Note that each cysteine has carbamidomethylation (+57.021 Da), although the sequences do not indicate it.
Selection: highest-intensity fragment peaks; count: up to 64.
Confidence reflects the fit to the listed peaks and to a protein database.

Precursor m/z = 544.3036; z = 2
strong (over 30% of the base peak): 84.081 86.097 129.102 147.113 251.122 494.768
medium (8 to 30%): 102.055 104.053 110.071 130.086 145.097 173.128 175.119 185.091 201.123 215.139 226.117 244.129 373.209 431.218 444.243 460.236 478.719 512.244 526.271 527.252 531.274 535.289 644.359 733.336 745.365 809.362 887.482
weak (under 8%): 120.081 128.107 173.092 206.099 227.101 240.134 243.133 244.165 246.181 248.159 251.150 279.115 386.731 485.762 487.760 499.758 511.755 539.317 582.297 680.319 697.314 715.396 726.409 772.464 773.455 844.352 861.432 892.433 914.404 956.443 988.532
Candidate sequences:
- VTDKLASPEK - very high, 99%
PTMs: none; Formula: C47H82N12O17; Mass error: +0.5 ppm; Matched intensity: 62%; Cleavages seen: 8 of 9; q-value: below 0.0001; From protein: Uncharacterized protein (100115223, A0A7M7TC53); Protein positions: 59-68; Protein's organism: Nasonia vitripennis
What each peak is: imm K-NH3 at 84.081, imm L/I at 86.097, imm E at 102.055, y1-H2O at 129.102, y1-NH3 at 130.086, y1 at 147.113, a2 at 173.128, SP internal at 185.091, b2 at 201.123, PE internal at 227.101, DK internal at 244.129, y3 at 373.209, y7 2+ at 386.731, b4 at 444.243, y4 at 460.236, y9-H2O 2+ at 485.762, y9 2+ at 494.768, y5 at 531.274, parent-H2O 2+ at 535.289, b5-H2O at 539.317, y6 at 644.359, b7 at 715.396, y7 at 772.464, y8 at 887.482, y9 at 988.532

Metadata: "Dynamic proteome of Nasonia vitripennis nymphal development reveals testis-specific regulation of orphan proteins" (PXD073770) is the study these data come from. Sample origin: Nasonia vitripennis. Proteins were subjected to digestion with trypsin. Mass spectrometer used: Q Exactive HF.